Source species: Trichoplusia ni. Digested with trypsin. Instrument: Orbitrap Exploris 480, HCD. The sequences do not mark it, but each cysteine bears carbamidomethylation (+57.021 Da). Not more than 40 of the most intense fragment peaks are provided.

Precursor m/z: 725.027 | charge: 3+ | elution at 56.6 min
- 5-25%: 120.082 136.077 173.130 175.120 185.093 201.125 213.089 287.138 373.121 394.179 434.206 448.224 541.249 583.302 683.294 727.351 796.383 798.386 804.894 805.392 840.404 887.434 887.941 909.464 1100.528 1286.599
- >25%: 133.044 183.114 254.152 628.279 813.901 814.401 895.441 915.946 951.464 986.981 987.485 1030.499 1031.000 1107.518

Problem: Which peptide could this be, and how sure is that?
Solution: ISAAGFPSRWPYQEFFNR [99%]

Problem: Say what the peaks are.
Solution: 120.082: immonium F, 136.077: immonium Y, 173.130: a2, 175.120: y1, 183.114: b2-18, 185.093: internal PS, 201.125: b2, 254.152: b3-18, 287.138: internal SAAG, 583.302: y4, 804.894: y12-18^2+, 805.392: y12-17^2+, 813.901: y12^2+, 814.401: y12^2+ 13C, 840.404: y6, 887.434: y13^2+, 887.941: y13^2+ 13C, 915.946: y14^2+, 951.464: y15^2+, 986.981: y16^2+, 987.485: y16^2+ 13C, 1030.499: y17^2+, 1031.000: y17^2+ 13C, 1100.528: y8, 1286.599: y9